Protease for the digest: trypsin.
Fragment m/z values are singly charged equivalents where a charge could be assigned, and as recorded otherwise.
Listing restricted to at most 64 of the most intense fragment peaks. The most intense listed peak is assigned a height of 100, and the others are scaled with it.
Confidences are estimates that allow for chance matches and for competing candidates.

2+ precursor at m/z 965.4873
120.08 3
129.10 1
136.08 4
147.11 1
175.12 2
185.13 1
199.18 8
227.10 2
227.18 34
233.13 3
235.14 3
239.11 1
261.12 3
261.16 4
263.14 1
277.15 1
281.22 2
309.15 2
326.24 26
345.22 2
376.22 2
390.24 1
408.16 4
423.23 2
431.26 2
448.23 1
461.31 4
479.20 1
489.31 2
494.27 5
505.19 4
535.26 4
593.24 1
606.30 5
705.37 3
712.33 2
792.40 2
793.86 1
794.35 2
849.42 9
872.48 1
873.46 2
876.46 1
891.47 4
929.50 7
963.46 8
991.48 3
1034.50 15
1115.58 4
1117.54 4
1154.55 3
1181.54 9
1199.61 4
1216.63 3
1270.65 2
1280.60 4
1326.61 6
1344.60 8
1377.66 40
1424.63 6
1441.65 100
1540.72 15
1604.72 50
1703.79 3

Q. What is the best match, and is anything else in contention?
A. LLVYPYM[Oxidation]ANGSVASC[Carbamidomethyl]LR [highly likely, 90%]

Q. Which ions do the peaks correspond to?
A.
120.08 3 ?
129.10 1 ?
136.08 4 immonium Y
147.11 1 ?
175.12 2 y_1
185.13 1 ?
199.18 8 a_2
227.10 2 ?
227.18 34 b_2
233.13 3 int YP-CO
235.14 3 int VY-CO
239.11 1 ?
261.12 3 int YP
261.16 4 ?
263.14 1 int VY
277.15 1 ?
281.22 2 ?
309.15 2 ?
326.24 26 b_3
345.22 2 ?
376.22 2 int LVY
390.24 1 ?
408.16 4 int PYM[Oxidation]
423.23 2 ?
431.26 2 ?
448.23 1 y_3
461.31 4 a_4
479.20 1 int PYM[Oxidation]A
489.31 2 b_4
494.27 5 ?
505.19 4 ?
535.26 4 y_4
593.24 1 int PYM[Oxidation]AN
606.30 5 y_5
705.37 3 y_6
712.33 2 y_13-H2O^2+
792.40 2 y_7
793.86 1 y_14-H2O^2+
794.35 2 y_14-NH3^2+
849.42 9 y_8
872.48 1 ?
873.46 2 ?
876.46 1 ?
891.47 4 ?
929.50 7 ?
963.46 8 y_9
991.48 3 ?
1034.50 15 y_10
1115.58 4 ?
1117.54 4 y_11-CH4SO
1154.55 3 ?
1181.54 9 y_11
1199.61 4 ?
1216.63 3 ?
1270.65 2 ?
1280.60 4 y_12-CH4SO
1326.61 6 ?
1344.60 8 y_12
1377.66 40 y_13-CH4SO
1424.63 6 y_13-NH3
1441.65 100 y_13
1540.72 15 y_14-CH4SO
1604.72 50 y_14
1703.79 3 y_15

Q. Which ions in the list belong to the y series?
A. y1, y3, y4, y5, y6, y7, y8, y9, y10, y11, y12, y13, y14 and y15.

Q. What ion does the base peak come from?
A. The identity of the m/z 1441.65 peak is y_13: the last 13 residues (PYMANGSVASCLR), charge 1+.